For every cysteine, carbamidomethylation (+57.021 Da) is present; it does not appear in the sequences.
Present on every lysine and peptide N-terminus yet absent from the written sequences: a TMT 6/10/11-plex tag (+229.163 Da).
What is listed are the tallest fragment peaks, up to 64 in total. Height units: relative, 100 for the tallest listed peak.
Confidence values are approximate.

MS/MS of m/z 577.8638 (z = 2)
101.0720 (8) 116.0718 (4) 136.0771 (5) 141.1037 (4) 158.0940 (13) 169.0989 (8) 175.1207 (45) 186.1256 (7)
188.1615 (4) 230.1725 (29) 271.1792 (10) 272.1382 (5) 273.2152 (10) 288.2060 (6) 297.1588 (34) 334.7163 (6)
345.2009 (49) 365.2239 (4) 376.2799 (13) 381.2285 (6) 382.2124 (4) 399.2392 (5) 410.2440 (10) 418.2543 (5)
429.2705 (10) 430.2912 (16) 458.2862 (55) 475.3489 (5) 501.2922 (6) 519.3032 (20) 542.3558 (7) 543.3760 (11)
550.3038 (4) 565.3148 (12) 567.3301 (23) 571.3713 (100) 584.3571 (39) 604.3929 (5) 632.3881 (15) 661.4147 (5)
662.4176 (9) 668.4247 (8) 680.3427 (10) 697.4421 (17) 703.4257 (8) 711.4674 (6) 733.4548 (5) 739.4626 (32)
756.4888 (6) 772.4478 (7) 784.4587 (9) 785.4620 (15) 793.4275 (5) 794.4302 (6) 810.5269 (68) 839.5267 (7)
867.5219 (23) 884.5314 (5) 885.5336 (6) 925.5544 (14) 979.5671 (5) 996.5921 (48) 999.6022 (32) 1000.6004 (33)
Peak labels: y1 +R = 175.1207 | y2 +I = 288.2060 | y5 +PAQ = 584.3571 | y6 +L = 697.4421 | y7 +L = 810.5269 | b1 +D = 345.2009 | b2 +L = 458.2862 | b3 +L = 571.3713 | b4 +P = 668.4247 | b5 +A = 739.4626 | b6 +Q = 867.5219 | y1-NH3 = 158.0940 | y2-NH3 = 271.1792 | y3-NH3 = 399.2392 | y5-NH3 = 567.3301 | a2 = 430.2912 | a3 = 543.3760 | a5 = 711.4674 | a6 = 839.5267 | PA-CO internal = 141.1037 | PA internal = 169.0989 | PAQ internal = 297.1588 | LPAQ internal = 410.2440 | imm Q = 101.0720 | tag ion = 230.1725
Candidate: DLLPAQIR (99%)
Modifications: only the fixed ones
Calculated mass: 1153.7022 Da
Mass error: +9.4 ppm
Share of listed intensity explained: 62%
Bonds covered: 7 of 7
Protein: Hydrogenase expression/formation protein HypD (Dhaf_3634, B8FQW4)
Residues: 51-58
Measured neutral mass: 1153.713 Da

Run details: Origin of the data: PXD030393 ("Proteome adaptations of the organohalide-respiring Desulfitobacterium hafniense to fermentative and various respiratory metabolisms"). The biological material was derived from Desulfitobacterium hafniense DCB-2. Conditions of this sample: strain: DCB-2; material: cells; extract: OFF-Gel peptide fraction; fraction: 07. The protease here was trypsin. The spectra come from Orbitrap Fusion Lumos, and fragmentation was by HCD.